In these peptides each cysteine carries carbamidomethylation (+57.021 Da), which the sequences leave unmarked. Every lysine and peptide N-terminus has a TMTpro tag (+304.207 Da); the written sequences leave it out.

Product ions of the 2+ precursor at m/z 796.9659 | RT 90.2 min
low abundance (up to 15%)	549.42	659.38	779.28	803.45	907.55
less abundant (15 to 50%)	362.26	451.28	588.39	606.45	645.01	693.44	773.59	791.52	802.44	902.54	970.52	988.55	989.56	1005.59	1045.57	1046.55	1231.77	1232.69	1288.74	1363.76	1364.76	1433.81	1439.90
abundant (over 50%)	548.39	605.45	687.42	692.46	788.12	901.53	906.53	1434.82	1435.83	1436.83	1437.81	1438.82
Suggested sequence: GPEVDVSGPK [0.99]
Precursor mass error: +6.6 ppm
Explained intensity: 65%
Bond coverage: 8 of 9
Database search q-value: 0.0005
Protein match: Neuroblast differentiation-associated protein AHNAK (AHNAK, Q09666)
Species: Homo sapiens
Measured neutral mass: 1591.917 Da
Residues the ladder does not order: P2-E3
Peak labels: 362.26 b1, 451.28 y1, 548.39 y2, 549.42 y2 13C, 588.39 b3, 605.45 y3, 606.45 y3 13C, 659.38 a4, 687.42 b4, 692.46 y4, 693.44 y4 13C, 773.59 y5-H2O, 788.12 p-H2O++, 791.52 y5, 802.44 b5, 803.45 b5 13C, 901.53 b6, 902.54 b6 13C, 906.53 y6, 907.55 y6 13C, 970.52 b7-H2O, 988.55 b7, 989.56 b7 13C, 1005.59 y7, 1045.57 b8, 1046.55 b8 13C, 1231.77 y9, 1232.69 y9 13C

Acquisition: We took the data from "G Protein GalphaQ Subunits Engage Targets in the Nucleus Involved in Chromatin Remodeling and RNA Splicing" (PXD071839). The sample under study is from Homo sapiens. Sample details: strain: HEK293A; material: cells; extract: streptavidin pulldown of biotinylated proteins; multiplexed conditions: Galphaq(Q209L)-TurboID, Galphaq(wild type)-TurboID, TurboID-CaaX control. Proteolytic enzyme: trypsin. Peptides were fragmented with CID and the spectra were recorded on Orbitrap Fusion. Fragment m/z values are accurate only to about 0.5.